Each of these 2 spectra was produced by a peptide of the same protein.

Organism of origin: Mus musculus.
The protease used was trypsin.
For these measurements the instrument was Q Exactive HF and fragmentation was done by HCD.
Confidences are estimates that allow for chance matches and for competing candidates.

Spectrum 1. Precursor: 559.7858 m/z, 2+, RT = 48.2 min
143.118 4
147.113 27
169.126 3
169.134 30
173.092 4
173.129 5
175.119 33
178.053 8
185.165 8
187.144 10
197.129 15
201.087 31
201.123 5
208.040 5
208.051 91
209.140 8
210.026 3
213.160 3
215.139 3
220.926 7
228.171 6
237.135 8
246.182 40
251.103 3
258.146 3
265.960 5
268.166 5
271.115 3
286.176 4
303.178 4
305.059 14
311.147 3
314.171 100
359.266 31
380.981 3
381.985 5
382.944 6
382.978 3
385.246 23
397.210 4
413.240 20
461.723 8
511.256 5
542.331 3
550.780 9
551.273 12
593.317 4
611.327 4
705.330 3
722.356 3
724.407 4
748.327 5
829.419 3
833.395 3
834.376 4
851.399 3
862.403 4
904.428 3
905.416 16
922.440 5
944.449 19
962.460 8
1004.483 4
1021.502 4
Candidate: PVAEEFRDR (confidence 0.99)
Labelled peaks: 175.119 y1; 169.134 a2; 944.449 b8; 905.416 y7-NH3; 197.129 b2; 551.273 prec-NH3 2+; 550.780 prec-H2O 2+; 461.723 y7 2+; 268.166 b3; 922.440 y7; 511.256 y8 2+; 834.376 y6-NH3; 1004.483 y8-NH3; 593.317 y4; 1021.502 y8; 397.210 b4; 904.428 y7-H2O; 705.330 y5-NH3; 851.399 y6; 829.419 b7; 722.356 y5; 833.395 y6-H2O

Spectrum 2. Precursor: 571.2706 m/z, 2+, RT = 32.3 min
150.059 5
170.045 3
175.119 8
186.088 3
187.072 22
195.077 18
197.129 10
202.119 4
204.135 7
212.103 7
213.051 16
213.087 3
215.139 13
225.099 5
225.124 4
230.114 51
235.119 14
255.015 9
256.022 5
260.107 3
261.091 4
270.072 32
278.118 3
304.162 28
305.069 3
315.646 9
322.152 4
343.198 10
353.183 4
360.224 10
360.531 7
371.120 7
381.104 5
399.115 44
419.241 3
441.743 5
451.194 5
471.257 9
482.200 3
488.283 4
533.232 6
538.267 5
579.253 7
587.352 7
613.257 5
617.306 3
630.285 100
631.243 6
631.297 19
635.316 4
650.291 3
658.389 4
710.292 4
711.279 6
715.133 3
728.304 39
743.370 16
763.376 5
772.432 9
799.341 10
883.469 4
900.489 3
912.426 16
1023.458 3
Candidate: TQLAPHSEQM (confidence 0.99)
Labelled peaks: 230.114 b2; 728.304 y6; 912.426 y8; 799.341 y7; 343.198 b3; 212.103 b2-H2O; 579.253 int. PHSEQ; 711.279 y6-NH3; 451.194 int. PHSE; 150.059 y1; 710.292 y6-H2O; 322.152 int. PHS; 261.091 y2-NH3; 202.119 a2; 419.241 int. LAPH; 1023.458 y9-NH3; 260.107 y2-H2O; 278.118 y2; 482.200 int. HSEQ; 213.087 b2-NH3

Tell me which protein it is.
Apolipoprotein A-I (Apoa1, Q00623).

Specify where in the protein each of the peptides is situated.
PVAEEFRDR (166-174), TQLAPHSEQM (184-193).

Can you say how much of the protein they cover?
19 out of 264 residues (7%).